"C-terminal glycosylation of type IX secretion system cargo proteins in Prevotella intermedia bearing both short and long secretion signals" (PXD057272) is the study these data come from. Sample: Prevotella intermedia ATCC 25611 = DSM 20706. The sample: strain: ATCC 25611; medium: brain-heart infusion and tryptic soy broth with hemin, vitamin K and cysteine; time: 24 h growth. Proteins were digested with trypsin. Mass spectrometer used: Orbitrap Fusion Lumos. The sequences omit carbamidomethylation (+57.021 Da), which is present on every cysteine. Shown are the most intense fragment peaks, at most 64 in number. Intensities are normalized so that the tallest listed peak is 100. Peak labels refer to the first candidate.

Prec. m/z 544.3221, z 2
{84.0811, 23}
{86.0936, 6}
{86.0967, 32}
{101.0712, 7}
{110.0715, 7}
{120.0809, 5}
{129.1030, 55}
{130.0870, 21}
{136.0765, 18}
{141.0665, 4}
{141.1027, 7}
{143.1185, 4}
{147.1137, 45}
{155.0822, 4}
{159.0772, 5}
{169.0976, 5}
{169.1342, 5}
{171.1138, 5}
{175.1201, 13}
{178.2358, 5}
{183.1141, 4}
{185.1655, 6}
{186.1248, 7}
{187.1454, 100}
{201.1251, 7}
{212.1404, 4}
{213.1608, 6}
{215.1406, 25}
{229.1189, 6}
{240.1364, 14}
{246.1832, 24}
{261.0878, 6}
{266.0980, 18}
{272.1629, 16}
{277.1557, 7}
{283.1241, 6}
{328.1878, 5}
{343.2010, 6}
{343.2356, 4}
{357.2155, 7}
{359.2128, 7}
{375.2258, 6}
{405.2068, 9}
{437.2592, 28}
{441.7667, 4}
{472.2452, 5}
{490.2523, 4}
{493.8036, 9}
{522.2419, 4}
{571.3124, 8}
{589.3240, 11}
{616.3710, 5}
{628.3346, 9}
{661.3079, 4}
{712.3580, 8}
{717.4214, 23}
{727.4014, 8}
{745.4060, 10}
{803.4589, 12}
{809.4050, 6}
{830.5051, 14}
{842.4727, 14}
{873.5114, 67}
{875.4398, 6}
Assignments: y1 +K 147.1137; y2 +V 246.1832; y3 +E 375.2258; y4 +D 490.2523; y5 +V 589.3240; y6 +K 717.4214; y6 2+ 359.2128; y8 +GV 873.5114; y8 2+ 437.2592; y9 2+ +I 493.8036; b2 +TI 215.1406; b3 +G 272.1629; b7 2+ 357.2155; b8 +E 842.4727; y1-H2O 129.1030; y1-NH3 130.0870; y4-H2O 472.2452; y5-H2O 571.3124; a2 187.1454; int(IG-CO) 143.1185; int(IG) 171.1138; int(EV-CO) 201.1251; int(EV) 229.1189; int(KVD) 343.2010; imm. K-NH3 84.0811; imm. L/I 86.0967
Suggested sequence: TIGVKVDEVK
Probability: 99%
Runners-up: none
Calculated mass: 1086.6285 Da | Precursor error: +1.1 ppm | Intensity explained: 67% | Cleavages seen: 9 of 9 | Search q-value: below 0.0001 | Precursor neutral mass: 1086.630 Da | Residues whose order the peaks leave open: none